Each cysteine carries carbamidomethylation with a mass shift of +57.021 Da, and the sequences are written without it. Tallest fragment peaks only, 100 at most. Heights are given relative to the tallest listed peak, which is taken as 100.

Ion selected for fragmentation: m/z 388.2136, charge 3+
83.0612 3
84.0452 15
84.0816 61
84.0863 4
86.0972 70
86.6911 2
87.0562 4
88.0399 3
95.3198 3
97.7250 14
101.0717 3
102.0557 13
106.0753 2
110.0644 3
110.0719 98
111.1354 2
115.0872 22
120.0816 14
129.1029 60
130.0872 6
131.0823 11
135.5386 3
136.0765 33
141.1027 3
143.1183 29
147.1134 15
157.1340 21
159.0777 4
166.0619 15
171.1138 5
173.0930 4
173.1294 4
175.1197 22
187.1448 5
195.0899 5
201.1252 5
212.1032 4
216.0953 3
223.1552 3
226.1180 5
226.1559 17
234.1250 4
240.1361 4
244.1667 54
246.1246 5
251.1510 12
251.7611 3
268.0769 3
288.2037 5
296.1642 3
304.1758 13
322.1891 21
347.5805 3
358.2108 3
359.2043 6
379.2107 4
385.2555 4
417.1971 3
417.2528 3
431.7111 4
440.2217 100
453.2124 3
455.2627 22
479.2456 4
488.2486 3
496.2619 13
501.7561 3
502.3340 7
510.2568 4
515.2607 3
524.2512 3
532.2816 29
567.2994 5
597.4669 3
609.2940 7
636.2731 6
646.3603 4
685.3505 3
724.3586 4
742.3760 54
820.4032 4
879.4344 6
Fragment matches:
147.1134,y1 +K
244.1667,y2 +P
358.2108,y3 +N
455.2627,y4 +P
685.3505,y6 +ET
742.3760,y7 +G
879.4344,y8 +H
440.2217,y8++
532.2816,y10++ +AI
171.1138,b2 +VA
129.1029,y1-H2O
130.0872,y1-NH3
226.1559,y2-H2O
724.3586,y7-H2O
431.7111,y8-NH3++
488.2486,y9-NH3++
143.1183,a2
195.0899,HG internal
212.1032,PN internal
223.1552,IH-CO internal
251.1510,IH internal
322.1891,AIH internal
379.2107,AIHG internal
84.0452,E-H2O immonium
84.0816,K-NH3 immonium
86.0972,L/I immonium
87.0562,N immonium
102.0557,E immonium
110.0719,H immonium
Proposed sequence: VAIHGETPNPK 0.99
Molecular formula: C51H83N15O16 | Error: +4.1 ppm | Backbone bonds with an ion: 9 of 10 | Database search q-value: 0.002 | Protein match: RNA helicase (NEMVEDRAFT_v1g95706, A7RWA7) | Cleavage: one end was not made by the enzyme

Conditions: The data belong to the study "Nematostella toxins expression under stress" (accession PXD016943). The material is from Nematostella vectensis. Recorded for this sample: material: whole polyps (3 females pooled); strain: North Carolina population; treatment: control (20 °C, normal conditions). enzyme=trypsin. Note that the data were acquired on Q Exactive with HCD fragmentation.